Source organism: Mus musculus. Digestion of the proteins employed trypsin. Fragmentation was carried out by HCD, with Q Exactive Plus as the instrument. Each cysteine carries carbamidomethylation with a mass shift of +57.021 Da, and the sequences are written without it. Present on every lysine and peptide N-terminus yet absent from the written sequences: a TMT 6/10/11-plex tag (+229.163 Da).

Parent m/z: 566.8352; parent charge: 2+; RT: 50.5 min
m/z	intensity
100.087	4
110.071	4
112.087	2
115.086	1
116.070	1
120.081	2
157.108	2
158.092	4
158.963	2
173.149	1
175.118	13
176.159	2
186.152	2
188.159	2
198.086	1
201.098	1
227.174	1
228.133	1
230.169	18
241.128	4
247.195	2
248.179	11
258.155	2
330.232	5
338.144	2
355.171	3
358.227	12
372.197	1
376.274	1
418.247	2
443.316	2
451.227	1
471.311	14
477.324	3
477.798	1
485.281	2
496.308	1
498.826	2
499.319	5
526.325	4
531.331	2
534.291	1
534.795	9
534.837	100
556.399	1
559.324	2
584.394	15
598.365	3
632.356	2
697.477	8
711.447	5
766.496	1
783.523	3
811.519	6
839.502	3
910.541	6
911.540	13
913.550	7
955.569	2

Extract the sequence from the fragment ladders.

In neutral form, the 2+ precursor at m/z 566.8352 has a mass of 1131.656 Da.

The b series is read from the N-terminus and starts from a proton (1.007):
b1 358.227: +357.220 = Q with the terminal +229.16
b2 471.311: +113.084 = L/I
b3 584.394: +113.083 = L/I
b4 697.477: +113.083 = L/I
b5 811.519: +114.042 = N
Taking water and the last b ion from MH+ leaves 303.13 = a gap consistent with M(+15.99) + R

These steps get as far as QLLLN[gap 303.13], leaving the gaps open. L is written for L/I.

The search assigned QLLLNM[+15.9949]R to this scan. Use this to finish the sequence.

M[+15.9949]R weighs 303.137, for the gap of 303.13.
The whole peptide comes to 1131.664 Da, against 1131.656 measured.

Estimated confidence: confident, 99%
Fragment matches:
imm R-NH3: 112.087
y1-H2O: 157.108
y1-NH3: 158.092
y1: 175.118
intact tag: 230.169
y2-CH4SO: 258.155
a1: 330.232
b1: 358.227
y3-CH4SO: 372.197
a2: 443.316
b2: 471.311
y4-CH4SO: 485.281
p-CH4SO++: 534.837
a3: 556.399
b3: 584.394
y5-CH4SO: 598.365
b4: 697.477
y6-CH4SO: 711.447
a5: 783.523
b5: 811.519